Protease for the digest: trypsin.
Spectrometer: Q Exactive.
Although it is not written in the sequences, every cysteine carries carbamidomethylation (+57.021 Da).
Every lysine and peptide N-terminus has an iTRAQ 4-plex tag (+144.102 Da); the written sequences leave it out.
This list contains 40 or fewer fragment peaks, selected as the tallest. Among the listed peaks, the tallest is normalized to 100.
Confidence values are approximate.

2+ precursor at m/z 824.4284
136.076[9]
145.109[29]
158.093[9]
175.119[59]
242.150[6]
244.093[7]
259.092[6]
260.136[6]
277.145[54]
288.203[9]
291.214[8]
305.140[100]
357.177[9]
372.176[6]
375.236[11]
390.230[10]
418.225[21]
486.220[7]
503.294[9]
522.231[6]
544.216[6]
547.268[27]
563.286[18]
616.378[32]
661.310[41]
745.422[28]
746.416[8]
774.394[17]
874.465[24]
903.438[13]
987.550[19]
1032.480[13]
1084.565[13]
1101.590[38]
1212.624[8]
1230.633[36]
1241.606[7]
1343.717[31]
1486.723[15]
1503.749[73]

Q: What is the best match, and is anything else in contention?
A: CIENLEELQSLR, high, 99%

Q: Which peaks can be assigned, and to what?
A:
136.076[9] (unassigned)
145.109[29] (tag ion)
158.093[9] (y1-NH3)
175.119[59] (y1)
242.150[6] (internal-LQ)
244.093[7] (internal-EN)
259.092[6] (internal-EE)
260.136[6] (unassigned)
277.145[54] (a1)
288.203[9] (y2)
291.214[8] (unassigned)
305.140[100] (b1)
357.177[9] (internal-IEN)
372.176[6] (internal-LEE)
375.236[11] (y3)
390.230[10] (a2)
418.225[21] (b2)
486.220[7] (internal-ENLE)
503.294[9] (y4)
522.231[6] (unassigned)
544.216[6] (unassigned)
547.268[27] (b3)
563.286[18] (unassigned)
616.378[32] (y5)
661.310[41] (b4)
745.422[28] (y6)
746.416[8] (unassigned)
774.394[17] (b5)
874.465[24] (y7)
903.438[13] (b6)
987.550[19] (y8)
1032.480[13] (b7)
1084.565[13] (y9-NH3)
1101.590[38] (y9)
1212.624[8] (y10-H2O)
1230.633[36] (y10)
1241.606[7] (unassigned)
1343.717[31] (y11)
1486.723[15] (unassigned)
1503.749[73] (unassigned)

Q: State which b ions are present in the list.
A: b1, b2, b3, b4, b5, b6 and b7.

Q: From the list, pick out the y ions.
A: y1, y2, y3, y4, y5, y6, y7, y8, y9, y10 and y11.